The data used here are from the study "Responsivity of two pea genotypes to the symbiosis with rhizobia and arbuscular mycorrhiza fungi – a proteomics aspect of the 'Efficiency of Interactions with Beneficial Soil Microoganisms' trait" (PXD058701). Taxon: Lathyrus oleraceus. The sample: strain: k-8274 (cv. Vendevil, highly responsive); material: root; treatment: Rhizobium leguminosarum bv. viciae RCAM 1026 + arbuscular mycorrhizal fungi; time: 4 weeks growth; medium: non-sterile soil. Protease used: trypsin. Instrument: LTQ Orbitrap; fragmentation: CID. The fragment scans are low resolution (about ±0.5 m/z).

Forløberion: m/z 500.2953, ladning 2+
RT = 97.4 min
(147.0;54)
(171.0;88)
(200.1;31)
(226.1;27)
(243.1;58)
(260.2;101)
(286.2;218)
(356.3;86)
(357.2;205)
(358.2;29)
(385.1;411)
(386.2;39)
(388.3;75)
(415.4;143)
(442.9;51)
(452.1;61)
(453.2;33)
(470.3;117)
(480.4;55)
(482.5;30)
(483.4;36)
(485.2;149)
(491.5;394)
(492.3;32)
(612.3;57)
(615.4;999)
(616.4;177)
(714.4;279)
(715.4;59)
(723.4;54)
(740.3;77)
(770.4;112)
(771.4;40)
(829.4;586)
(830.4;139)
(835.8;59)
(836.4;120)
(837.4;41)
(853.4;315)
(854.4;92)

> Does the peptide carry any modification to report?
None.

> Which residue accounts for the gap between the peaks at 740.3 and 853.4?
Here the gap is 113.1, a match for leucine or isoleucine (L/I) with its residue mass of 113.1.

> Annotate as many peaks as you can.
147.0 = y1, 171.0 = b2, 260.2 = y2, 286.2 = b3, 357.2 = a4, 385.1 = b4, 386.2 = b4 M+1, 388.3 = y3, 415.4 = y7++, 470.3 = a5, 480.4 = b5-H2O, 485.2 = y4-NH3, 491.5 = parent-H2O++, 612.3 = b6, 615.4 = y5, 616.4 = y5 M+1, 714.4 = y6, 715.4 = y6 M+1, 723.4 = b7-NH3, 740.3 = b7, 829.4 = y7, 830.4 = y7 M+1, 836.4 = b8-NH3, 837.4 = b8-NH3 M+1, 853.4 = b8, 854.4 = b8 M+1

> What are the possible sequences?
GLDVINQIK
Reliability: 99%

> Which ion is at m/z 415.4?
m/z 415.4 is assigned as y7++, that is, the last 7 residues (DVINQIK), charge 2+.

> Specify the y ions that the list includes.
y1, y2, y3, y5, y6 and y7.

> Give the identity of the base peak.
At m/z 615.4: y5, corresponding to the last 5 residues (INQIK), charge 1+.